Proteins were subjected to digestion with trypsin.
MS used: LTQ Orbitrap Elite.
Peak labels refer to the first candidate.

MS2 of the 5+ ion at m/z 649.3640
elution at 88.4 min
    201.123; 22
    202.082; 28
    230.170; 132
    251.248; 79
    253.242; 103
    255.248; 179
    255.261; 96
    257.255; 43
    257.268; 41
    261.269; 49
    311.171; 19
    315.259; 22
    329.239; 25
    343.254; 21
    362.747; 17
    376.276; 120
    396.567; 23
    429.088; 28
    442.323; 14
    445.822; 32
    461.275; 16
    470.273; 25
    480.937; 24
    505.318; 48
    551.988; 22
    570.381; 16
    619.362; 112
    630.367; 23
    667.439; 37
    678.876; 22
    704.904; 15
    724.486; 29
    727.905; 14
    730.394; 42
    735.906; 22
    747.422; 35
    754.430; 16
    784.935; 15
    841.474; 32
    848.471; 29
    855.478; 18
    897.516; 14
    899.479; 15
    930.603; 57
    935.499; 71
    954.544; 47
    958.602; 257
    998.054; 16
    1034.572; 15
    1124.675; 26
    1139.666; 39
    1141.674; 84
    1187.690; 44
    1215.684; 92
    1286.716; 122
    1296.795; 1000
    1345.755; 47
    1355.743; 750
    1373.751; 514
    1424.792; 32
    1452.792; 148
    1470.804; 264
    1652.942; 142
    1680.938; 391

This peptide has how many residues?
Length: 24 residues.

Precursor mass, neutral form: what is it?
3241.784 Da; that is (m/z − 1.00728) times 5.

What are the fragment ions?
376.28: y1 +K(tmt)
505.32: y2 +E
619.36: y3 +N
747.42: y4 +Q
848.47: y5 +T
935.50: y6 +S
1034.57: y7 +V
724.49: b2 +(tmt)-HK(tmt)
362.75: b2++
958.60: b4 +PH
1215.68: b6 +PC(cam)
1286.72: b7 +A
1373.75: b8 +S
1470.80: b9 +P
735.91: b9++
1680.94: b11 +PL
897.52: b12++ +L
998.05: b15++ +SGG
730.39: y4-NH3
1355.74: b8-H2O
1452.79: b9-H2O
930.60: a4
1187.69: a6
1345.76: a8
1652.94: a11
201.12: internal-LS
202.08: internal-SGG
230.17: intact tag

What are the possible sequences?
(tmt)-HK(tmt)PHPC(cam)ASPPLLSGGLTVSTQNEK(tmt)
Certainty: 99%